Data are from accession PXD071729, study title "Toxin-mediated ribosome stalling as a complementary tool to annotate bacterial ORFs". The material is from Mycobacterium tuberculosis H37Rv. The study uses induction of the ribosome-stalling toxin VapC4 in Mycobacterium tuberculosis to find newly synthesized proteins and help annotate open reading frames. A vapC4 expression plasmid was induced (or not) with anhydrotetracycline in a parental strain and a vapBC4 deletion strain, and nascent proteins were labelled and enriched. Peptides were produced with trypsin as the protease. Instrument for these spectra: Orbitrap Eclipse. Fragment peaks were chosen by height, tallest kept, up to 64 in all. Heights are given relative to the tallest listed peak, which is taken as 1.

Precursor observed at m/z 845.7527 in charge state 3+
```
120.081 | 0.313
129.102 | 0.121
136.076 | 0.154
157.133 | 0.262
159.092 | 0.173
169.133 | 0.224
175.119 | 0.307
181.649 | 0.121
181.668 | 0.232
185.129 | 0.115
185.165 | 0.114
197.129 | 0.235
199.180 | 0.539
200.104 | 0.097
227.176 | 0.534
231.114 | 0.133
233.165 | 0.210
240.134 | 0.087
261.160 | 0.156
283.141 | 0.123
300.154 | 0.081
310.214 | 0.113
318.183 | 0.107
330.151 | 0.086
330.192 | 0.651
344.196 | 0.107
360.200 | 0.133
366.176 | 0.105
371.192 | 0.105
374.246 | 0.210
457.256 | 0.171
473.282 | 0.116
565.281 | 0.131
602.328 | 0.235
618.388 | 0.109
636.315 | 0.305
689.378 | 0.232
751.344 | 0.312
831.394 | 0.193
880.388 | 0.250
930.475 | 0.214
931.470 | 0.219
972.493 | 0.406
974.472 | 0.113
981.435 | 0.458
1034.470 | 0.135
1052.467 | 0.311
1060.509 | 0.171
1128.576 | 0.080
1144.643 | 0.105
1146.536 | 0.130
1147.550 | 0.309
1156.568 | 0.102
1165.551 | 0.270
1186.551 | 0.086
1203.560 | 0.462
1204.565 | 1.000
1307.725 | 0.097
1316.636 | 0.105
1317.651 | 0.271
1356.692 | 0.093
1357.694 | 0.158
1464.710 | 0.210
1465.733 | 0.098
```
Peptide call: FTLPANTVDGGTPVIATEDATSAMR, probability 0.90
Mods: none; Formula: C108H175N29O39S; Calculated monoisotopic mass: 2534.2323 Da; Explained intensity: 27%; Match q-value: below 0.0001; From protein: Probable fatty acid synthase Fas (Fatty acid synthetase) (fas, P95029); Location: 1004-1028; Order not shown by the fragments: F1-V14, T21-M24
Fragment ions: imm(F) = 120.08, y1 = 175.12, b2-H2O = 231.11, y5(2+) = 283.14, int PVI = 310.21, b3-H2O = 344.20, y5 = 565.28, y6 = 636.32, y7 = 751.34, y8 = 880.39, y9 = 981.44, y10-H2O = 1034.47, y10 = 1052.47, y11-H2O = 1147.55, b12-H2O = 1156.57, y11 = 1165.55
Apparently also in the isolation window: IIFLGSEVNDEIANR [z=2] - b2 = 227.18, y3 = 360.20, b3 = 374.25, y4 = 473.28, y5 = 602.33, y7 = 831.39, y10 = 1146.54, y11 = 1203.56